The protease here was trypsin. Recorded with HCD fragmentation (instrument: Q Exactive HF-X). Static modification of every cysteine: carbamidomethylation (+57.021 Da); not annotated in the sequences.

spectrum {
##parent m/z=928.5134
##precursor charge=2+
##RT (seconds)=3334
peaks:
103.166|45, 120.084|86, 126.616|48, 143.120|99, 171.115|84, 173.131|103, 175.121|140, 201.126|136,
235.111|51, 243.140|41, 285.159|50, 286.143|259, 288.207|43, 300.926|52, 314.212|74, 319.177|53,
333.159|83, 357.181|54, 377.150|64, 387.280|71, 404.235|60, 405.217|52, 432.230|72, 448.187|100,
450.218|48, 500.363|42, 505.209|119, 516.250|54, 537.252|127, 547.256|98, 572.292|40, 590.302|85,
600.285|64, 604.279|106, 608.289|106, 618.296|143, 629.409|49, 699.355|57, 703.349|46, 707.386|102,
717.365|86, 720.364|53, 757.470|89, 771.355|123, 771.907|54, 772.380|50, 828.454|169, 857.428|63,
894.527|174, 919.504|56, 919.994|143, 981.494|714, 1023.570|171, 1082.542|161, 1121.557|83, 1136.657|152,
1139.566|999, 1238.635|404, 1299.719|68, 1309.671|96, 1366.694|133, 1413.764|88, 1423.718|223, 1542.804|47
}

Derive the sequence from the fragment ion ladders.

Precursor: m/z 928.5134; charge: 2+; neutral mass: 1855.012 Da.

The y series is read from the C-terminus and starts from water plus a proton (19.018):
y1 175.121: +156.103 = R
y2 288.207: +113.086 = L/I
y3 387.280: +99.073 = V
y4 500.363: +113.083 = L/I
y5 629.409: +129.046 = E
y6 757.470: +128.061 = Q
y7 894.527: +137.057 = H
y8 1023.570: +129.043 = E
y9 1136.657: +113.087 = L/I
y10 1299.719: +163.062 = Y
y11 1413.764: +114.045 = N
y12 1542.804: +129.040 = E
Mass difference, last y ion to MH+: 313.22 = a gap of unknown composition

Here is the b series, read from the N-terminus and starting from a proton (1.007):
b2 201.126: +200.119 = maybe L/I + S, or T + V; order not shown
b3 314.212: +113.086 = L/I
b(n) 720.364: +406.152 = a gap of unknown composition

Putting the steps together: [200.119 Da]LENYLEHQELVLR. This is not a full sequence. Mass does not tell L from I, so L stands for either.

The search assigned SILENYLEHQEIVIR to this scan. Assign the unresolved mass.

Gap 200.119 -> SI (200.116)
The whole peptide comes to 1854.984 Da, against 1855.012 measured.

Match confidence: 99%
Labelled peaks:
ion	m/z
y1	175.121
y2	288.207
y3	387.280
y4	500.363
y5	629.409
y6	757.470
y7	894.527
y8	1023.570
y9	1136.657
y10	1299.719
y11	1413.764
y11^2+	707.386
y12	1542.804
y12^2+	771.907
y13^2+	828.454
b2	201.126
b3	314.212
b6	720.364
b9-17	1082.542
a2	173.131
precursor-18^2+	919.504
precursor-17^2+	919.994
internal-LEN	357.181
Apparently also in the isolation window: GIDFGGAVGTPIYASMSGR (2+), giving b2 171.115, b3 286.143, y3 319.177, y4 450.218, y5 537.252, b6 547.256, y6 608.289, b7 618.296, b8 717.365, y7 771.355, y9 981.494, y11 1139.566, y12 1238.635, y13 1309.671, y14 1366.694, y15 1423.718